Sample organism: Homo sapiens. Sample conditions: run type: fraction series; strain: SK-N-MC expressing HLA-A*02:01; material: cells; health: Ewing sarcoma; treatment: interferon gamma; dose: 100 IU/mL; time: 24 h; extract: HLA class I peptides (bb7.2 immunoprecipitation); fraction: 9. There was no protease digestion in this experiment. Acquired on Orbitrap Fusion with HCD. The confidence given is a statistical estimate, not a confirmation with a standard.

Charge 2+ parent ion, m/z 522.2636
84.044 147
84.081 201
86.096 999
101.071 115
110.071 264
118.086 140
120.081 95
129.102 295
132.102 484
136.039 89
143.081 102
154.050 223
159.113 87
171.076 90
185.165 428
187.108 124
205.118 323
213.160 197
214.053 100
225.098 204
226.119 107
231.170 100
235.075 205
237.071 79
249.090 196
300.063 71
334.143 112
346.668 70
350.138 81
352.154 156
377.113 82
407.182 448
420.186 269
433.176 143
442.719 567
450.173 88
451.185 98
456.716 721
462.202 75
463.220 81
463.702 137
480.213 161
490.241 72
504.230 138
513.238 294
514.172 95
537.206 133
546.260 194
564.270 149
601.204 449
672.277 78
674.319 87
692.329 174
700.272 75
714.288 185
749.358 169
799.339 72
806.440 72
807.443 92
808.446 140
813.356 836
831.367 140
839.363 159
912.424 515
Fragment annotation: 86.096: imm. L/I | 110.071: imm. H | 132.102: y1 | 185.165: a2 | 213.160: b2 | 231.170: y2 | 377.113: int. M[Oxidation]ND | 407.182: b7 2+ | 456.716: b8 2+ | 514.172: int. HM[Oxidation]ND | 749.358: b7-CH4SO | 813.356: b7 | 831.367: y7 | 912.424: b8
Top hit: VLSHM[Oxidation]NDVL (prob. 90%)
Mods: oxidation on M5
Calculated monoisotopic mass: 1042.5117 Da
Precursor mass error: +0.9 ppm
Intensity explained: 42%
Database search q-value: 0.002
Organism: Homo sapiens
Order taken from the database: V1-L2, S3-D7